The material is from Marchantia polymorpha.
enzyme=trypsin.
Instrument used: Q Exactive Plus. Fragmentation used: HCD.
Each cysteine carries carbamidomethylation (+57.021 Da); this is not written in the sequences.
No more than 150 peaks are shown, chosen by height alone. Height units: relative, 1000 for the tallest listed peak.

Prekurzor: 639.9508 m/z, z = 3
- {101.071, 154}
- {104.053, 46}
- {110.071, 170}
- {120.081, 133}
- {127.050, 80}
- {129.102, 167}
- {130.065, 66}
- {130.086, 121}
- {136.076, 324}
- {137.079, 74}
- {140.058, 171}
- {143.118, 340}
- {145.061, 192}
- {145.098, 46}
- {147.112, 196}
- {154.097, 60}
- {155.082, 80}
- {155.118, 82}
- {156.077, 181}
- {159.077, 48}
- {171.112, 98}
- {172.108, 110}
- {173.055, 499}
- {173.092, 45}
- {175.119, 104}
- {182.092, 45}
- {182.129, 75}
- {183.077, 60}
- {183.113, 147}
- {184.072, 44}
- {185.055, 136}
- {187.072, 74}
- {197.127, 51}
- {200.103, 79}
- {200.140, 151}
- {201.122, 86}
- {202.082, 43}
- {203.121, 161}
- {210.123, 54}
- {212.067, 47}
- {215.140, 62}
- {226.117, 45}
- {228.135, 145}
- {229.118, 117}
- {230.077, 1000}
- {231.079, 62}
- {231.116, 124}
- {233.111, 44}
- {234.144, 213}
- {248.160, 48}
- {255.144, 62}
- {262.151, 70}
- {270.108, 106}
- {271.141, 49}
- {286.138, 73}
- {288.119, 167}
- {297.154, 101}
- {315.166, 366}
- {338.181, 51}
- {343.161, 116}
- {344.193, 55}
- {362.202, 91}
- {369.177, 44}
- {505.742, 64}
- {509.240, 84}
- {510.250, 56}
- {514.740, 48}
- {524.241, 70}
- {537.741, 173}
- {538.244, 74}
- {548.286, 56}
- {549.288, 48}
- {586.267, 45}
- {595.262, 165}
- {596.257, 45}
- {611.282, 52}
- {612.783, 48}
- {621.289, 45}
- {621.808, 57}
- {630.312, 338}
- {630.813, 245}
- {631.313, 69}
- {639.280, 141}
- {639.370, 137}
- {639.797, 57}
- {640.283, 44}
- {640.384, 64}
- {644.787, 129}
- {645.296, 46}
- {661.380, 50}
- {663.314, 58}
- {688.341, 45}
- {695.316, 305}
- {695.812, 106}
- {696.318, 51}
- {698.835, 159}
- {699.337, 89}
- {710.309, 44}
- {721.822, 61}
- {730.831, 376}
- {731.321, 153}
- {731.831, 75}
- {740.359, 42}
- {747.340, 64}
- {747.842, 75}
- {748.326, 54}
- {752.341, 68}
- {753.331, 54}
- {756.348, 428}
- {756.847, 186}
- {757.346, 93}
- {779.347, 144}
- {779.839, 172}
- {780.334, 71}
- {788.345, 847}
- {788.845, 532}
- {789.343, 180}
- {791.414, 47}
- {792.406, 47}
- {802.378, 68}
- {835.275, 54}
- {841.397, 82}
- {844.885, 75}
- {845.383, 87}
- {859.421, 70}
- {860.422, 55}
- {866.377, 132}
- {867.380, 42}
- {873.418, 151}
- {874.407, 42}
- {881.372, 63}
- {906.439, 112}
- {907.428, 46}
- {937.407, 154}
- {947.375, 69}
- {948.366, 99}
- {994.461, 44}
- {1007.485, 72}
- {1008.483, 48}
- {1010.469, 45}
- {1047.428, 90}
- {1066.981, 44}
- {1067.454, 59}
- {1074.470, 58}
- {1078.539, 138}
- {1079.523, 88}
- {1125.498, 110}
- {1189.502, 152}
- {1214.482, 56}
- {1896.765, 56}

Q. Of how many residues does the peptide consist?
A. It contains 18 residues.

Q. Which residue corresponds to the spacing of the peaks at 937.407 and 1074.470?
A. The distance between the peaks is 137.063, which fits the residue mass of histidine (H), 137.059.

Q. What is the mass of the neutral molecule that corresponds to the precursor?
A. That works out to 1916.831 Da: (m/z − 1.00728) × 3.

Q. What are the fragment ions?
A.
y1 +K: 147.112
y2 +S: 234.144
y3 +Q: 362.202
y4 +M[Oxidation]: 509.240
y5 +W: 695.316
y6 +G: 752.341
y7 +N: 866.377
y8 +A: 937.407
y9 +H: 1074.470
y9 2+: 537.741
y10 +D: 1189.502
y10 2+: 595.262
y11 2+ +V: 644.787
y13 2+ +AT: 730.831
y14 2+ +D: 788.345
y15 2+ +I: 844.885
b2 +DG: 173.055
b3 +G: 230.077
b4 +I: 343.161
y1-H2O: 129.102
y1-NH3: 130.086
y3-H2O: 344.193
y3-NH3 2+: 173.092
y6-CH4SO: 688.341
y7-CH4SO: 802.378
y8-CH4SO: 873.418
y9-CH4SO 2+: 505.742
y10-CH4SO: 1125.498
y13-CH4SO 2+: 698.835
y13-H2O 2+: 721.822
y14-CH4SO 2+: 756.348
y14-H2O 2+: 779.347
y14-NH3 2+: 779.839
b3-H2O: 212.067
a2: 145.061
a3: 202.082
a4: 315.166
internal GI-CO: 143.118
internal DA-CO: 159.077
internal GI: 171.112
internal TV-H2O: 183.113
internal DA: 187.072
internal TV: 201.122
internal GGI: 228.135
internal ID: 229.118
internal DAT-H2O: 270.108
internal GID: 286.138
internal DAT: 288.119
immonium Q: 101.071
immonium M: 104.053
immonium H: 110.071
b3 isotope: 231.079
y9 2+ isotope: 538.244
y5 isotope: 696.318
y13-CH4SO 2+ isotope: 699.337
y14-CH4SO 2+ isotope: 756.847
y14-CH4SO 2+ 2nd isotope: 757.346
y14-NH3 2+ isotope: 780.334
y14 2+ isotope: 788.845
y14 2+ 2nd isotope: 789.343
y15 2+ isotope: 845.383
y7 isotope: 867.380

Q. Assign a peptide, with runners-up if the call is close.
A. DGGIDATVDHANGWM[Oxidation]QSK
Chance of being right: 99%
Could also be: none found

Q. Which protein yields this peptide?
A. PCI domain-containing protein (AXG93_4170s1120, A0A176VMY3), residues 820 to 837.

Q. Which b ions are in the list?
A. b2, b3 and b4.

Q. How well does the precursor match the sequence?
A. Calculated m/z: 639.9514; error: -0.9 ppm.